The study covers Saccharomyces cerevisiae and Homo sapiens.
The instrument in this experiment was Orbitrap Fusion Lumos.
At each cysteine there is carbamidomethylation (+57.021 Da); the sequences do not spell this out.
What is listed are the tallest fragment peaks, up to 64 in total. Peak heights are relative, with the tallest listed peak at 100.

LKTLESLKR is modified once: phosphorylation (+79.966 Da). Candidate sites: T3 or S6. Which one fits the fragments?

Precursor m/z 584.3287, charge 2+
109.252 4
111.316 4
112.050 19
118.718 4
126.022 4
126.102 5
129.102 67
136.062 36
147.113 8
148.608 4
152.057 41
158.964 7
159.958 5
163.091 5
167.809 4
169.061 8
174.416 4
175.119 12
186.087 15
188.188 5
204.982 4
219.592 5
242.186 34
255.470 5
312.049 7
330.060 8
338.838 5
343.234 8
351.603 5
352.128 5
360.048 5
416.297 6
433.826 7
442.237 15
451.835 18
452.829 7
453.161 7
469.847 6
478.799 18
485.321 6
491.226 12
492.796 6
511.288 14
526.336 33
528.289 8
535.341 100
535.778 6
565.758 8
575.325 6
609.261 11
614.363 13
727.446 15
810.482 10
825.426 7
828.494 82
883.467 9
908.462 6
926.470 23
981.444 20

Assigned site S6: LKTLES[Phospho]LKR. The signal assigned to b3 at 343.234 and y6 at 825.426 is compatible with S6 and not with T3.

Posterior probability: 99%
What each peak is:
- 175.119: y1
- 242.186: b2
- 343.234: b3
- 416.297: y3
- 478.799: y8-98(2+)
- 485.321: y4-98
- 535.341: parent-98(2+)
- 575.325: parent-18(2+)
- 614.363: y5-98
- 727.446: y6-98
- 825.426: y6
- 828.494: y7-98
- 908.462: y7-18
- 926.470: y7